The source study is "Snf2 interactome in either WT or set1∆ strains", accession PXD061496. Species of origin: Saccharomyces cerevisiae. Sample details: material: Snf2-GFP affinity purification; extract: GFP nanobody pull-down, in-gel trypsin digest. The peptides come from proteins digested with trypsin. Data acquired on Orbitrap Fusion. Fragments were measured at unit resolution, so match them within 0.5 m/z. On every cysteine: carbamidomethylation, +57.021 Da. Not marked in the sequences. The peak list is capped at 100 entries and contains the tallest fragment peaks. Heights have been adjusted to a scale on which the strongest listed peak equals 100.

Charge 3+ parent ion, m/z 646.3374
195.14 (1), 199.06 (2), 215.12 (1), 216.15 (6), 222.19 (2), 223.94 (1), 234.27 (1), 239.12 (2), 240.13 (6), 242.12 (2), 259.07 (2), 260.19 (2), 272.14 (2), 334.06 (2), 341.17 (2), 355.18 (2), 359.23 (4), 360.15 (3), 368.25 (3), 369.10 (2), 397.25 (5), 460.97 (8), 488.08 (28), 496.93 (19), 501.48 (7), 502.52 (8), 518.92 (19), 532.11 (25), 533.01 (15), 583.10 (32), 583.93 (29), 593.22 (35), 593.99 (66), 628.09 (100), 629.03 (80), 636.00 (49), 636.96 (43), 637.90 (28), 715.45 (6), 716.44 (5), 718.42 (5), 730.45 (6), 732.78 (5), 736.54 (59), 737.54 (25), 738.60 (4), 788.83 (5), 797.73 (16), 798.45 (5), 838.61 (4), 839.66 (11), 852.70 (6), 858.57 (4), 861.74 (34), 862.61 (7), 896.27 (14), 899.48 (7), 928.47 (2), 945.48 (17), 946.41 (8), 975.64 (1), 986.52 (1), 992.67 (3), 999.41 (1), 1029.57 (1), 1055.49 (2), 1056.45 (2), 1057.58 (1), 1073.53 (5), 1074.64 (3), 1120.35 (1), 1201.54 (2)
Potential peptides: {"SQKEEIS[Formyl]DQKPIEHIK": "85%"}
Theoretical neutral mass: 1935.9902 Da | Mass error: +0.1 ppm | Bond coverage: 9 of 15 | Source protein: SWI/SNF complex subunit SWI3 (SWI3, P32591) | Location: 639-654 | Neutral mass: 1935.990 Da | Stretches of unproven order: S1-Q2, E4-I6, S7-D8, P11-E13
Identified fragments: 216.15 = b2, 260.19 = y2, 397.25 = y3, 488.08 = y8-H2O++, 496.93 = y8++, 532.11 = y13+++, 715.45 = b6, 718.42 = y6-H2O, 736.54 = y6, 737.54 = y6 isotope, 797.73 = y13++, 839.66 = b14++, 861.74 = y14++, 896.27 = b15++, 945.48 = b8, 946.41 = b8 isotope, 992.67 = y8, 1073.53 = b9, 1074.64 = b9 isotope, 1201.54 = b10